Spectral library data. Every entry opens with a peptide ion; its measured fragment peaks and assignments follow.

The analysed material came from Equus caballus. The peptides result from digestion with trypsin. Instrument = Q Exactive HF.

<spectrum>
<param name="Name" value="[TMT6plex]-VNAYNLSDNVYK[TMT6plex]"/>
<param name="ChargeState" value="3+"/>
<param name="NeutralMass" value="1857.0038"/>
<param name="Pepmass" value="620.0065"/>
<mass>110.072 120.081 136.076 173.149 175.119 186.123 188.159 200.139 203.066 212.750 230.077 230.170 248.180 278.113 301.243 302.987 317.109 329.238 365.238 376.275 396.216 430.249 443.281 447.776 452.757 453.262 461.773 486.323 489.268 504.316 509.802 514.318 518.315 524.832 525.324 531.296 532.828 538.312 539.339 546.325 546.826 584.860 597.347 597.849 605.861 606.362 638.407 649.388 677.381 697.406 752.451 763.430 791.424 867.478 904.507 937.475 954.508 991.540 1053.592 1054.591 1055.595 1081.573 1106.567 1220.610</mass>
<RelativeIntensity>248 279 632 48 65 54 49 43 47 57 70 685 131 49 72 46 48 119 37 558 38 54 197 126 42 50 314 128 47 86 61 654 258 80 70 46 66 181 999 64 642 132 38 358 52 704 100 95 402 38 74 88 692 61 88 40 53 43 40 45 53 52 56 56</RelativeIntensity>
<label>"" "" "immonium Y" "" "" "" "" "" "internal-SD" "" "internal-DN" "intact tag" "" "internal-YN" "a1+" "" "internal-SDN" "b1+" "" "y1+" "" "" "b2+" "" "" "" "" "a3+" "" "" "" "b3+" "" "" "" "" "" "" "y2+" "" "" "" "" "" "" "" "y3+" "a4+" "b4+" "" "y4+" "a5+" "b5+" "y5+" "b6+" "y6-NH3+" "y6+" "b7+" "" "" "" "" "b8+" "b9+"</label>
</spectrum>
Probability: 0.99

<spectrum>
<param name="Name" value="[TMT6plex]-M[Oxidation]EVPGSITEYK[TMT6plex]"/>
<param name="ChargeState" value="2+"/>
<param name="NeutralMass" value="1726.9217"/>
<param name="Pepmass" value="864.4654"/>
<mass>173.149 175.119 175.157 176.160 188.160 229.167 230.170 242.114 248.181 273.213 285.212 313.207 376.275 377.205 388.239 414.255 415.286 438.236 441.248 442.249 478.253 487.307 506.248 513.323 539.339 541.318 562.314 577.321 585.287 605.316 638.372 668.381 769.429 782.424 788.950 789.450 803.466 810.453 823.464 831.967 832.469 856.955 867.513 882.512 895.509 965.492 966.491 969.559 996.557 1026.566 1105.609 1121.603 1122.615 1123.619 1125.600 1222.688 1288.657 1306.672 1351.734 1434.766 1488.790 1491.798 1505.803 1506.804</mass>
<RelativeIntensity>26 20 17 35 25 17 390 18 28 14 42 58 165 41 49 58 22 16 17 410 28 30 168 181 171 337 21 48 20 119 15 73 116 44 14 159 19 26 55 71 999 28 17 46 27 19 29 22 23 51 18 19 36 573 50 65 24 16 39 41 17 13 69 138</RelativeIntensity>
<label>"" "" "" "" "" "" "intact tag" "internal-PGS" "" "" "" "" "y1+" "b1+" "" "" "" "" "" "b2-CH4SO+" "a2+" "" "b2+" "" "y2+" "b3-CH4SO+" "y8++" "a3+" "internal-PGSITE" "b3+" "b4-CH4SO+" "y3+" "y4+" "b6-CH4SO+" "" "" "" "" "" "" "parent-CH4SO++" "" "" "y5+" "b7-CH4SO+" "" "" "" "b8-CH4SO+" "y7+" "y8-H2O+" "" "" "y8+" "b9-CH4SO+" "y9+" "b10-CH4SO+" "" "y10+" "" "" "" "" ""</label>
</spectrum>
Probability: 0.99

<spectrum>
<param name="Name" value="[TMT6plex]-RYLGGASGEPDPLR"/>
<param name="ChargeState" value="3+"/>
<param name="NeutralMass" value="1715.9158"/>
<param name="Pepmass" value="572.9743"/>
<mass>110.072 112.087 116.071 136.076 141.102 158.092 175.119 183.149 185.092 188.160 209.092 211.144 213.087 213.353 230.170 247.196 248.180 261.173 271.176 289.162 298.187 299.171 317.715 344.213 367.244 368.229 374.737 376.275 380.220 385.255 410.255 424.252 429.302 453.771 457.296 467.769 482.283 494.749 496.279 500.284 532.308 542.781 546.804 549.324 560.801 564.287 594.357 597.335 609.328 645.394 657.834 666.840 759.434 779.944 783.399 819.502 830.470 870.429 963.560 991.551 1092.599 1120.595 1176.546 1178.560</mass>
<RelativeIntensity>208 34 35 35 28 46 435 76 35 26 29 50 182 59 278 29 264 31 45 46 28 34 27 52 37 136 29 92 28 999 77 34 33 62 66 52 33 61 92 27 57 35 207 27 329 67 47 143 29 31 32 372 93 43 31 28 48 31 27 33 75 71 30 25</RelativeIntensity>
<label>"" "immonium R-NH3" "" "immonium Y" "" "y1-NH3+" "y1+" "internal-PL-CO" "internal-PD-CO" "" "" "internal-PL" "internal-PD" "" "intact tag" "" "" "" "y2-NH3+" "" "" "y5++" "" "" "y3-H2O+" "y3-NH3+" "" "" "b5-NH3++" "y3+" "" "b6++" "" "" "" "b7++" "" "" "b8++" "y4+" "b2-NH3+" "" "" "" "b9++" "" "" "y5+" "b10++" "b3-NH3+" "b11-H2O++" "b11++" "b5-NH3+" "" "y7+" "" "b6-NH3+" "y8+" "a8+" "b8+" "a9+" "b9+" "" ""</label>
</spectrum>
Probability: 0.99

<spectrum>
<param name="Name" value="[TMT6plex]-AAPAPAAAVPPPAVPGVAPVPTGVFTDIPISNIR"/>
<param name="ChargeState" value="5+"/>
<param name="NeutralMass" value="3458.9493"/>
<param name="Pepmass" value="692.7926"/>
<mass>120.081 155.081 169.097 169.133 171.113 175.119 181.097 183.149 195.112 197.128 199.107 211.144 230.170 238.118 240.134 254.150 256.129 266.149 301.207 311.171 319.197 325.186 327.202 337.222 346.139 350.210 354.715 355.197 363.202 364.149 365.218 372.244 390.234 422.239 425.752 434.276 462.270 489.277 502.265 521.308 540.334 602.361 616.344 682.386 687.418 699.414 700.332 708.423 715.413 718.339 779.460 786.450 812.498 850.497 885.518 921.570 927.525 949.566 954.575 982.571 1028.572 1175.640 1331.730 1529.830</mass>
<RelativeIntensity>200 80 120 85 50 79 40 87 55 57 75 39 49 139 111 98 140 37 36 42 391 111 169 42 53 157 579 138 234 70 119 136 493 46 138 154 481 158 44 103 585 98 106 49 42 999 43 179 118 131 136 253 201 405 40 48 116 434 50 227 149 174 53 89</RelativeIntensity>
<label>"immonium F" "internal-PG" "internal-AP" "internal-VP-CO" "internal-AV" "y1+" "internal-PT-H2O" "internal-IP-CO" "internal-PP" "internal-VP" "internal-PT" "internal-IP" "intact tag" "internal-PTG-H2O" "internal-APA" "internal-VPG" "internal-PTG" "internal-PAP" "b1+" "internal-APAA" "" "internal-AVPG" "" "" "internal-FTD-H2O" "y6++" "" "internal-VPTG" "internal-PPPA" "internal-FTD" "internal-AVPP" "b2+" "" "internal-PAVPG" "" "" "internal-PPPAV" "y4+" "internal-PTGVF" "internal-PAVPGV" "b4+" "y5+" "" "y6-NH3+" "" "y6+" "" "b6+" "" "" "b7+" "" "y7+" "b8+" "" "a9+" "y8+" "b9+" "" "" "y9+" "y10+" "y12+" "y14+"</label>
</spectrum>
Probability: 0.99

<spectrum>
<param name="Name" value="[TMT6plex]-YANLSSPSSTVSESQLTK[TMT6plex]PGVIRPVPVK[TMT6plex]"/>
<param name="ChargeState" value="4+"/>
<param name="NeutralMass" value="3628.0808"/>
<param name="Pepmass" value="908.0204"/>
<mass>136.076 138.055 174.134 175.119 176.160 185.092 188.160 213.010 230.170 236.103 248.181 254.113 337.150 338.182 355.160 376.275 393.234 464.271 473.329 572.397 578.313 610.312 645.926 691.397 693.114 736.871 765.140 768.517 778.429 821.481 824.555 847.453 865.461 875.080 876.535 878.071 880.557 886.792 899.960 903.530 903.771 904.024 904.274 922.216 922.553 931.622 934.558 951.898 954.862 995.653 1039.166 1039.668 1049.551 1103.690 1147.204 1157.659 1157.995 1158.575 1196.740 1237.627 1247.768 1249.747 1275.695 1290.848</mass>
<RelativeIntensity>104 103 100 173 92 105 85 178 999 83 551 107 106 122 118 248 201 92 292 266 288 92 230 243 128 110 128 107 370 130 133 170 767 306 172 104 86 88 125 97 106 263 240 96 235 245 103 96 100 99 196 289 83 129 529 86 270 84 118 92 82 105 155 204</RelativeIntensity>
<label>"immonium Y" "" "" "" "" "internal-SP" "" "" "intact tag" "" "" "" "" "" "" "y1+" "b1+" "b2+" "" "y3+" "b3+" "" "y10++" "b4+" "y15+++" "" "y17+++" "y5+" "b5+" "" "y11++" "b6-H2O+" "b6+" "y12++" "" "" "" "" "" "parent-H2O++++" "parent-NH3++++" "parent-NH3++++ iso1" "parent-NH3++++ iso2" "y22+++" "y22+++ iso1" "y13++" "" "" "" "y14++" "y15++" "y15++ iso1" "b8+" "y16++" "y17++" "" "" "" "y18++" "b10+" "" "" "" "y10+"</label>
</spectrum>
Probability: 0.98

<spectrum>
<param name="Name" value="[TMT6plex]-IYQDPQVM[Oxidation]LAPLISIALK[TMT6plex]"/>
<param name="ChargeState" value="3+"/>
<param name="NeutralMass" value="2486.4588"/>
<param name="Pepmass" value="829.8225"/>
<mass>115.087 120.081 166.086 169.133 183.149 201.123 211.144 226.118 230.085 230.170 233.132 247.111 248.181 261.126 272.160 280.166 282.181 296.197 302.981 324.227 325.186 332.163 343.254 356.160 360.194 371.176 375.205 376.275 393.249 411.260 423.732 425.180 432.244 443.192 444.195 472.222 487.761 489.359 506.317 537.294 560.396 564.354 595.380 610.812 621.358 634.375 656.875 673.481 749.402 760.512 846.457 873.596 946.517 974.513 1045.587 1073.582 1083.733 1154.770 1156.617 1220.616 1333.698 1340.740 1404.736 1405.749</mass>
<RelativeIntensity>137 51 51 31 215 52 305 235 30 272 64 64 103 82 32 36 33 38 69 67 35 69 87 34 36 93 33 480 106 67 51 75 155 46 79 61 212 315 48 191 487 33 37 94 30 146 33 134 999 345 71 136 63 533 36 206 459 58 42 88 46 40 70 75</RelativeIntensity>
<label>"" "" "" "" "internal-PL-CO" "internal-IS" "internal-PL" "internal-PQ" "" "intact tag" "internal-M[Oxidation]L-CO" "internal-VM[Oxidation]" "" "internal-M[Oxidation]L" "internal-SIA" "" "internal-LAP" "" "" "internal-PLI" "internal-PQV" "internal-M[Oxidation]LA" "b1+" "" "internal-VM[Oxidation]L" "" "" "y1+" "" "internal-PLIS" "" "" "" "" "" "internal-PQVM[Oxidation]" "" "y2+" "b2+" "" "y3+" "" "internal-PLISIA" "" "" "b3+" "" "y4+" "b4+" "y5+" "b5+" "y6+" "a6+" "b6+" "a7+" "b7+" "y8+" "y9+" "b8-CH4SO+" "b8+" "b9+" "b10-CH4SO+" "b10+" "b10+ iso1"</label>
</spectrum>
Probability: 0.99